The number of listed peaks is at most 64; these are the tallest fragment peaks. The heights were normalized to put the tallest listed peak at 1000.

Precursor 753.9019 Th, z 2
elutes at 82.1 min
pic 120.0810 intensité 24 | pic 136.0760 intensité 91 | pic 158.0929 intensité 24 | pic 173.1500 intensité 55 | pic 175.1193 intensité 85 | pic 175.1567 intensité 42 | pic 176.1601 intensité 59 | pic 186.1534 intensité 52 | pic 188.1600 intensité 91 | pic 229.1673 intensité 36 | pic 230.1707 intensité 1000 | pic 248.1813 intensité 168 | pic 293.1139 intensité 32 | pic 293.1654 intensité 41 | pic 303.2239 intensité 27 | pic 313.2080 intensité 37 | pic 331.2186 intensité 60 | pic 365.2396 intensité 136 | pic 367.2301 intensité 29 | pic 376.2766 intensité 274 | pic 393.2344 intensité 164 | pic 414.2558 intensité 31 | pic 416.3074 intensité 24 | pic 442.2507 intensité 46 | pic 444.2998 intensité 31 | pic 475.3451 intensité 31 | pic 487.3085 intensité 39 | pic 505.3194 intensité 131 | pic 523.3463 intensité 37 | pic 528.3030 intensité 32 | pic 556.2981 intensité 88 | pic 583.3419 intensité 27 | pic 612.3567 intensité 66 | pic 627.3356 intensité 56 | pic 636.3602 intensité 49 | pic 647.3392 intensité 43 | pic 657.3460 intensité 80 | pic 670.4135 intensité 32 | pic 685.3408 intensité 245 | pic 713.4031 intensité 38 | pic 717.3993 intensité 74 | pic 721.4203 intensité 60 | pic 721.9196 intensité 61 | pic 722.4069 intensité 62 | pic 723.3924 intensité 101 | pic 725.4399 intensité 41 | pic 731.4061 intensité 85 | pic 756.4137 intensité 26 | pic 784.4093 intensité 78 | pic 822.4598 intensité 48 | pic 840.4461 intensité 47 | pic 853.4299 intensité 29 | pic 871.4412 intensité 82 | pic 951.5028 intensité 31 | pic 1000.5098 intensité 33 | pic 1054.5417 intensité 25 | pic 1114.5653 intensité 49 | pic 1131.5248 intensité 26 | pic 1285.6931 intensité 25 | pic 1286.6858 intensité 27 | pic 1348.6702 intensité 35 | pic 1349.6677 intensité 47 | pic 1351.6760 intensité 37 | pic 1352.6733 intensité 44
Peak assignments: {"376.2766": "y1 +K[TMT6plex]", "505.3194": "y2 +E", "636.3602": "y3 +M", "723.3924": "y4 +S", "822.4598": "y5 +V", "951.5028": "y6 +E", "1114.5653": "y7 +Y", "393.2344": "b1 +[TMT6plex]-Y", "556.2981": "b2 +Y", "685.3408": "b3 +E", "784.4093": "b4 +V", "871.4412": "b5 +S", "1131.5248": "b7 +ME", "487.3085": "y2-H2O", "853.4299": "b5-H2O", "365.2396": "a1", "528.3030": "a2", "657.3460": "a3", "756.4137": "a4", "136.0760": "Y immonium", "230.1707": "intact tag"}
Likeliest peptide: [TMT6plex]-YYEVSMEK[TMT6plex] - 0.99
Mods: a TMT 6/10/11-plex tag on the N-terminus and a TMT 6/10/11-plex tag on K8
Elemental formula: C63[13C]8H109N11[15N]2O20S
Calculated monoisotopic mass: 1505.7842 Da
Precursor error: +3.4 ppm
Intensity explained: 58%
Bonds covered: 7 of 7
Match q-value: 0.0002
Taxon: Mus musculus
Measured neutral mass: 1505.789 Da

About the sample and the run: Sampled organism(s): Mus musculus. Sample conditions: material: spinal cord, Triton X-100 insoluble fraction; extract: 0.5% Triton X-100 insoluble fraction. The protease here was trypsin. The measurements were made on Orbitrap Fusion Lumos.